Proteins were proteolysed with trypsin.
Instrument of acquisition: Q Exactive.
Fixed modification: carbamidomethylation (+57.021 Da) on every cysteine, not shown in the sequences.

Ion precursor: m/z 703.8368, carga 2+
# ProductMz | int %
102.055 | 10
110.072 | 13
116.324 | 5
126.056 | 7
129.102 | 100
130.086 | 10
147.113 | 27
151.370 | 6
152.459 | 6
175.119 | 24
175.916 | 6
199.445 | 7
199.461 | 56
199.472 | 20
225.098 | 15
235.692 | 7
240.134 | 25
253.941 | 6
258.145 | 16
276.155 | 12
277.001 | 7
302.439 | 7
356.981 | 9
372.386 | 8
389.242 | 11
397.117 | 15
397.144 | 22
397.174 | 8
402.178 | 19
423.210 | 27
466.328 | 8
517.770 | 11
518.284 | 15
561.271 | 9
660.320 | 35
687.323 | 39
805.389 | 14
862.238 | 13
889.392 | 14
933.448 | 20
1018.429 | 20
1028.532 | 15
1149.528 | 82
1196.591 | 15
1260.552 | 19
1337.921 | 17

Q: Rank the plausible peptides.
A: KESEGASAEELEK
Reliability: 0.99

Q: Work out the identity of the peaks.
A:
147.113	y1
276.155	y2
389.242	y3
518.284	y4
805.389	y7
933.448	y9
1149.528	y11
258.145	b2
889.392	b9
1018.429	b10
1260.552	b12
129.102	y1-H2O
130.086	y1-NH3
240.134	b2-H2O
102.055	immonium E

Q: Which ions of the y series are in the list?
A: y1, y2, y3, y4, y7, y9 and y11.